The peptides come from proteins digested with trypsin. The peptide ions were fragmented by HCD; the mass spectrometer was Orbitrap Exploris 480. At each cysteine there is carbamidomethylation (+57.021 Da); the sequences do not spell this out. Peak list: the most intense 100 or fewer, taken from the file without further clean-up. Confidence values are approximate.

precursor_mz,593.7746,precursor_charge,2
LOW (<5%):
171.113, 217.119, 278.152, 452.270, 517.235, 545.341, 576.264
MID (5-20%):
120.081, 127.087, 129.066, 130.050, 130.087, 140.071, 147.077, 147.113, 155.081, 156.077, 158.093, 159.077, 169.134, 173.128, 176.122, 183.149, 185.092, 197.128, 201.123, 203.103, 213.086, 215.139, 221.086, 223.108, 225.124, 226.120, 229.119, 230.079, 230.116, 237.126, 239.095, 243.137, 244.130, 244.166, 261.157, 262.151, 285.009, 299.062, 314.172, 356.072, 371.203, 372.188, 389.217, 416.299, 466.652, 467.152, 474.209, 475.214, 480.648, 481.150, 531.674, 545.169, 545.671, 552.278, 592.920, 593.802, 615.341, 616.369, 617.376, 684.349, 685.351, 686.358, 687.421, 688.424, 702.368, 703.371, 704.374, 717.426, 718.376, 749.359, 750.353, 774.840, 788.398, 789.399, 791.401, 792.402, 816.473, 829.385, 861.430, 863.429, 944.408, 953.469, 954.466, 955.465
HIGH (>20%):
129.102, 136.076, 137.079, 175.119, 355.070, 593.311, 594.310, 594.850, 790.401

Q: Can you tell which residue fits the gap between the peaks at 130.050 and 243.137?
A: The spacing comes out at 113.087. That corresponds to leucine or isoleucine (L/I), residue mass 113.084.

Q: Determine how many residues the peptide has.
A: Number of residues: 9.

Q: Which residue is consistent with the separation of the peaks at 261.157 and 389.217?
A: The gap is 128.060, which matches glutamine (Q), residue mass 128.059.

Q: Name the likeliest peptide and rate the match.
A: [+42.0106]-SLDNYYQNK
ID confidence: 99%

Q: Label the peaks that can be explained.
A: 129.102 (y1-H2O+), 130.050 (b1+), 130.087 (y1-NH3+), 136.076 (imm(Y)), 137.079 (imm(Y) isotope), 147.113 (y1+), 215.139 (a2+), 225.124 (b2-H2O+), 243.137 (b2+), 244.130 (y2-NH3+), 261.157 (y2+), 371.203 (y3-H2O+), 372.188 (y3-NH3+), 389.217 (y3+), 552.278 (y4+), 829.385 (y6+), 944.408 (y7+)

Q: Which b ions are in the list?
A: b1 and b2.

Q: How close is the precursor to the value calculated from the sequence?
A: Calculated m/z 593.7724 implies an error of +3.7 ppm.